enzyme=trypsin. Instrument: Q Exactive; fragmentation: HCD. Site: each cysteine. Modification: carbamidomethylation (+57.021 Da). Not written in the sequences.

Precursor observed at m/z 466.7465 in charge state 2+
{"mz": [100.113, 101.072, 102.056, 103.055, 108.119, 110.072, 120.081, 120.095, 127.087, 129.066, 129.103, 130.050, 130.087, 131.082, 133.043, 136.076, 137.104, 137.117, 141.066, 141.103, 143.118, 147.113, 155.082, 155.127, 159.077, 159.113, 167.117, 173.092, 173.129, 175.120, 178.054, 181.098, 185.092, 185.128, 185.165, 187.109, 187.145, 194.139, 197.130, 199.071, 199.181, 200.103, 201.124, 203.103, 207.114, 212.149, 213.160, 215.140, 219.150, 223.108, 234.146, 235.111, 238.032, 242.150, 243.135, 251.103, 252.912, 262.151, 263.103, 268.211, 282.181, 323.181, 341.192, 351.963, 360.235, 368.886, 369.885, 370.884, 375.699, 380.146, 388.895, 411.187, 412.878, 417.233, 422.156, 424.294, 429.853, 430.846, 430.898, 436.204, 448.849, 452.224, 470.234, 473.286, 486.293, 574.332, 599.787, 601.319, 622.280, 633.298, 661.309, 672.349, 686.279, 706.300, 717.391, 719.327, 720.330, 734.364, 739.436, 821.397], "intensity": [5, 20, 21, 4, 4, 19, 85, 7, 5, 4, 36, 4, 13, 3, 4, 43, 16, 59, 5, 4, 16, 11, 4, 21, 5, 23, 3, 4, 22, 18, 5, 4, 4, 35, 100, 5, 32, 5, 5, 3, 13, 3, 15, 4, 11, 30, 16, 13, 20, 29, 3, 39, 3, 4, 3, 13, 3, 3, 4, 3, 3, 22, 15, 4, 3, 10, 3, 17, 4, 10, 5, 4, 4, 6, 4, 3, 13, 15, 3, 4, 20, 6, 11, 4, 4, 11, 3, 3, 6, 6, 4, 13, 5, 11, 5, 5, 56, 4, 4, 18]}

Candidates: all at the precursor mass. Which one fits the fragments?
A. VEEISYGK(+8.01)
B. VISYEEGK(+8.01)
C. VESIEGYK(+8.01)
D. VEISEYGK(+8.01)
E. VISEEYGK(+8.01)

B, sequence VISYEEGK(+8.01).

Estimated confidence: very high, 99%
Identified fragments: a2 at 185.165; y1-H2O at 137.117; y6 at 720.330; immonium Y at 136.076; y2 at 212.149; y3-H2O at 323.181; immonium E at 102.056; y1 at 155.127; b2 at 213.160; y3 at 341.192; y4 at 470.234; int. SYE at 380.146; y5 at 633.298; y4-H2O at 452.224; y2-H2O at 194.139; int. YEE at 422.156; b3-H2O at 282.181